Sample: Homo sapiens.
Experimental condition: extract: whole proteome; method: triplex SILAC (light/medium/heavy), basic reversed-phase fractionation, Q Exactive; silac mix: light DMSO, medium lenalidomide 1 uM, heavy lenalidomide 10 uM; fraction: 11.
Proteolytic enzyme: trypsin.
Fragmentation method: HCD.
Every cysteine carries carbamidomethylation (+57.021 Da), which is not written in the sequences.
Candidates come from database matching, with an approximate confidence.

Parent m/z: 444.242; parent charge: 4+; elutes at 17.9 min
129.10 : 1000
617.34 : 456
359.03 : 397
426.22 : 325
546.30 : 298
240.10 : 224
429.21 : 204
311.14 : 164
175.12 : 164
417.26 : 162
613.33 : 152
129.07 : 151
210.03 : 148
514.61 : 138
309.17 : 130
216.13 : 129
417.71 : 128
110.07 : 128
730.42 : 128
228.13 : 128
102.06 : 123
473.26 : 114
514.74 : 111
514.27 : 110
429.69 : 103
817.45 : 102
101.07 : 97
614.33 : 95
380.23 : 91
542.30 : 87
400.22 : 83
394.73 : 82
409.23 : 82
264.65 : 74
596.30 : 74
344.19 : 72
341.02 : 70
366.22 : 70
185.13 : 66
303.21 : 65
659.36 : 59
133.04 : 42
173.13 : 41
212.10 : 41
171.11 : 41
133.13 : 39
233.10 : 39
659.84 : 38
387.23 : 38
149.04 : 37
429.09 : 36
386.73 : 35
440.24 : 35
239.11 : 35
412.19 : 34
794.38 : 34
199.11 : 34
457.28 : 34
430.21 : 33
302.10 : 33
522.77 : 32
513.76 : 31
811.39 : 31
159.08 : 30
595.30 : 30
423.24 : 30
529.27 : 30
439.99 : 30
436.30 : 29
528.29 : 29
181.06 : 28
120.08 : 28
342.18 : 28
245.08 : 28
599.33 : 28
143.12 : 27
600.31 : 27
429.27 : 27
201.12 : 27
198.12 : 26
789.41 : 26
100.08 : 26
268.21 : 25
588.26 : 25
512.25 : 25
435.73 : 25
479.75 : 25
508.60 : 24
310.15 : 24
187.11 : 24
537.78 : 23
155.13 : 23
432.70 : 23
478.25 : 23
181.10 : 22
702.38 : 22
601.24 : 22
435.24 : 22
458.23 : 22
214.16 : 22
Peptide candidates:
* SKQLKDEGASLAENKR (0.99)
Mods: none | Calculated mass: 1772.9381 Da | Matched intensity: 32% | Protein: Tetratricopeptide repeat protein 33 (TTC33, Q6PID6) | Position in protein: 59-74 | Residues whose order the peaks leave open: S1-K2, G8-A9
Interpreted peaks: imm. Q (101.07) | imm. E (102.06) | y1 (175.12) | b2-H2O (198.12) | b2-NH3 (199.11) | b2 (216.13) | y4-H2O++ (264.65) | internal DEG (302.10) | y2 (303.21) | y5++ (309.17) | b3 (344.19) | y7-H2O++ (400.22) | y7++ (409.23) | y3 (417.26) | b4 (457.28) | y9++ (473.26) | b10-H2O++ (513.76) | b10++ (522.77) | y4-H2O (528.29) | y4-NH3 (529.27) | y10++ (537.78) | y4 (546.30) | y11++ (595.30) | y5-H2O (599.33) | y5-NH3 (600.31) | y5 (617.34) | y6 (730.42) | y7 (817.45)